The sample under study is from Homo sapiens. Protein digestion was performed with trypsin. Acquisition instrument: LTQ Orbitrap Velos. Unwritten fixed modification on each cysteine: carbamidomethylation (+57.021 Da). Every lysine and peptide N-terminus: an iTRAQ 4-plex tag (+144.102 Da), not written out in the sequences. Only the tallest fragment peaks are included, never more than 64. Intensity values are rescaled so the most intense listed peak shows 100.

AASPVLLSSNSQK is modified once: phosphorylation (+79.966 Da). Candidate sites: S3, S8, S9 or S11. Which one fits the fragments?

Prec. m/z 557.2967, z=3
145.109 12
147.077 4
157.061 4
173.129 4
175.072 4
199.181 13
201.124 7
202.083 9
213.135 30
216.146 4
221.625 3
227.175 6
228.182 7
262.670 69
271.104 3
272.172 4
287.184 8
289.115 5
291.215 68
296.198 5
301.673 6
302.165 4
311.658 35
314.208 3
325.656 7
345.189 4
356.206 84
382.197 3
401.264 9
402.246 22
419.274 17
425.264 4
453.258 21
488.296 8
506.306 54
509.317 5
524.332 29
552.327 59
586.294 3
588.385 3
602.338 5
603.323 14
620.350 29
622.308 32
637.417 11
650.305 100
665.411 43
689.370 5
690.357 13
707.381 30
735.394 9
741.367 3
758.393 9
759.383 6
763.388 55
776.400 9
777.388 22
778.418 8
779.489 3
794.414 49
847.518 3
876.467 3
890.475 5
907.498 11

Take b5 at 650.305, b6 at 763.388 and y6 at 794.414: this evidence fits S3 and not S8. The fragment evidence, b5 at 650.305, b6 at 763.388 and y6 at 794.414, agrees with S3 but not with S9. What is seen for y3 at 506.306, b5 at 650.305 and b6 at 763.388 fits S3 and does not fit S11. Site: S3. Peptide: AAS[+79.9663]PVLLSSNSQK.

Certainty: near certain
Fragment ions:
- b5, 650.305
- b3-H3PO4, 356.206
- y1, 291.215
- b5-H3PO4, 552.327
- b6, 763.388
- y3, 506.306
- y6, 794.414
- b6-H3PO4, 665.411
- a5, 622.308
- y5, 707.381
- y4, 620.350
- y2-NH3, 402.246
- y6-NH3, 777.388
- b4-H3PO4, 453.258
- y2, 419.274
- y4-NH3, 603.323
- int LL-CO, 199.181
- y5-NH3, 690.357
- cleaved tag, 145.109
- y7, 907.498
- int SN, 202.083
- a6, 735.394
- y2-H2O, 401.264
- y6-H2O, 776.400
- y3-H2O, 488.296
- b2, 287.184
- int LS, 201.124
- int LL, 227.175
- y4-H2O++, 301.673
- y7-NH3, 890.475
- int LLS-H2O, 296.198
- int SSN, 289.115
- y4-H2O, 602.338
- y5-H2O, 689.370
- y5-H2O++, 345.189
- b1, 216.146
- int LS-CO, 173.129
- int SS, 175.072
- int SS-H2O, 157.061
- y4-NH3++, 302.165
- int SS-CO, 147.077
- int LLS, 314.208
- int SSN-H2O, 271.104
- b7, 876.467